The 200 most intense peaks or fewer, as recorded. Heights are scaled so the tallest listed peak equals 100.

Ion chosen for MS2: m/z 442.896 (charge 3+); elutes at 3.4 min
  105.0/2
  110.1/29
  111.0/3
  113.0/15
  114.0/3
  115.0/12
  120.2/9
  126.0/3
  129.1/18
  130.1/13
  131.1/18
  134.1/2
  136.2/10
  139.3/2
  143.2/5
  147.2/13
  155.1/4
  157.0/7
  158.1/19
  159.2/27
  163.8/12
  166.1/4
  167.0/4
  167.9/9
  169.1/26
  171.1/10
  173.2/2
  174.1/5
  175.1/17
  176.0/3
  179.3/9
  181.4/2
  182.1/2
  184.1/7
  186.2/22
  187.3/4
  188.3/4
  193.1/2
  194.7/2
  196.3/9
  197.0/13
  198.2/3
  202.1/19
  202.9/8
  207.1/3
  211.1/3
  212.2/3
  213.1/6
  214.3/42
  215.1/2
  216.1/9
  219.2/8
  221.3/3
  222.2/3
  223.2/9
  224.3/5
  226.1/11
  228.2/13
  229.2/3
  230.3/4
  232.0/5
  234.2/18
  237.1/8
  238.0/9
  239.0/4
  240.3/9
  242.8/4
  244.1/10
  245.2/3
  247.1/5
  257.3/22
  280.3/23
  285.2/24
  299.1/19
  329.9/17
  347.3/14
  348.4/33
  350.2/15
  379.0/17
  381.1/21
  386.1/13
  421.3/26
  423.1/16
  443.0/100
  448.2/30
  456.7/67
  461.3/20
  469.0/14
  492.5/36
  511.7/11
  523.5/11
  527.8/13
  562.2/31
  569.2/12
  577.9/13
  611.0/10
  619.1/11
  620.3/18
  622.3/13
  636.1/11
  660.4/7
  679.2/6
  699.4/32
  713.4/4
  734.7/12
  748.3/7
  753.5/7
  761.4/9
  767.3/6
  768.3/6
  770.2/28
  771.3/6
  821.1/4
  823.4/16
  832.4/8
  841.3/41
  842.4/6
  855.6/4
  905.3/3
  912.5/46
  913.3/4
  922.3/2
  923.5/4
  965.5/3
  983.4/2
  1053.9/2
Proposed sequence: ASNAAAAAHTIGGSK
Confidence in the match: almost certain, 99%
Modifications: none; Theoretical neutral mass: 1325.6688 Da; Matched intensity: 35%; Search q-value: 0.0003; Measured neutral mass: 1325.666 Da; Order not fixed by the main ion series: A1-S2
Assigned peaks: 147.2 is y1 | 234.2 is y2 | 348.4 is y4 | 461.3 is y5 | 562.2 is y6 | 699.4 is y7 | 350.2 is y7^2 | 770.2 is y8 | 386.1 is y8^2 | 841.3 is y9 | 421.3 is y9^2 | 912.5 is y10 | 456.7 is y10^2 | 492.5 is y11^2 | 527.8 is y12^2 | 159.2 is b2 | 129.1 is y1-18 | 216.1 is y2-18 | 131.1 is a2 | 110.1 is H immonium | 771.3 is y8 iso1 | 842.4 is y9 iso1 | 913.3 is y10 iso1

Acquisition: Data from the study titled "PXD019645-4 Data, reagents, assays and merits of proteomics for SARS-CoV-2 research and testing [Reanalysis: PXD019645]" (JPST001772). The proteins had been digested by trypsin. Acquisition instrument: Orbitrap Fusion Lumos. Fragment tolerance: 0.5 m/z.